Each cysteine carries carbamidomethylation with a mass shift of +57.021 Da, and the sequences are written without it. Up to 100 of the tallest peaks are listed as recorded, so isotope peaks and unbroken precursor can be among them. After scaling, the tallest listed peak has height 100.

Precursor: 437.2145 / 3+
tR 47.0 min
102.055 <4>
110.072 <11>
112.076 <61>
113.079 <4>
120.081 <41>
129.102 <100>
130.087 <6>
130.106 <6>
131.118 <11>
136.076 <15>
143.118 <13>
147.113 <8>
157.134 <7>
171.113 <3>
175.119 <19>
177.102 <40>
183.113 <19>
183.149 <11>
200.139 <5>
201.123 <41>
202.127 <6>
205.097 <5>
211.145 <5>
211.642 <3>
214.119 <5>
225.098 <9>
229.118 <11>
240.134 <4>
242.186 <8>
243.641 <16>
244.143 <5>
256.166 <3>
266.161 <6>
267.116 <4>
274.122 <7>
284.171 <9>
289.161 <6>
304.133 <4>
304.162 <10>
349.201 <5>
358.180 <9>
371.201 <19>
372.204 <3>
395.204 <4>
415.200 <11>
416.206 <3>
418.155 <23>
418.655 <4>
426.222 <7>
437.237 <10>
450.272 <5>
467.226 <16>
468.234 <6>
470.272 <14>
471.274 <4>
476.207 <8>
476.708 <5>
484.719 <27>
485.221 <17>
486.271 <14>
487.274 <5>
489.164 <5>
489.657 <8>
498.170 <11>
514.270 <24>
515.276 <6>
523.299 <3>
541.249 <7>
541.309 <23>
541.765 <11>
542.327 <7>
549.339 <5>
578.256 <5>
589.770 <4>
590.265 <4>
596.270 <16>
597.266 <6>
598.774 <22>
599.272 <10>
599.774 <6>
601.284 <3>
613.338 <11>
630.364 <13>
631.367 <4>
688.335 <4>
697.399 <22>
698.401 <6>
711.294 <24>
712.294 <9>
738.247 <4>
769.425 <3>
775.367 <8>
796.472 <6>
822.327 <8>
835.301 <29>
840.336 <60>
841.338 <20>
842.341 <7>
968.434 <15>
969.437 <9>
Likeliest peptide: LDLKEDEYER
P(correct): 0.99
Lower-ranked matches: none
Elemental formula: C56H88N14O22; Theoretical neutral mass: 1308.6198 Da; Explained intensity: 32%; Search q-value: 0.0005; Protein: DNA repair protein RecN (recN, O25943); Location: 201-210; Organism: Helicobacter pylori; Precursor neutral mass: 1308.622 Da; Order taken from the database: none
Annotation: 175.12 (y1+); 304.16 (y2+); 467.23 (y3+); 596.27 (y4+); 711.29 (y5+); 840.34 (y6+); 968.43 (y7+); 484.72 (y7++); 598.77 (y9++); 229.12 (b2+); 578.26 (y4-H2O+); 822.33 (y6-H2O+); 476.21 (y7-NH3++); 589.77 (y9-H2O++); 201.12 (a2+); 102.06 (imm. E); 136.08 (imm. Y); 202.13 (a2+ 13C); 476.71 (y7-NH3++ 13C); 485.22 (y7++ 13C); 599.27 (y9++ 13C); 599.77 (y9++ 13C2); 712.29 (y5+ 13C); 841.34 (y6+ 13C); 842.34 (y6+ 13C2); 969.44 (y7+ 13C)

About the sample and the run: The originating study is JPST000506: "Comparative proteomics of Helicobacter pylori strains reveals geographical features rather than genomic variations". Experimental condition: organism: Helicobacter pylori. Protease used: trypsin.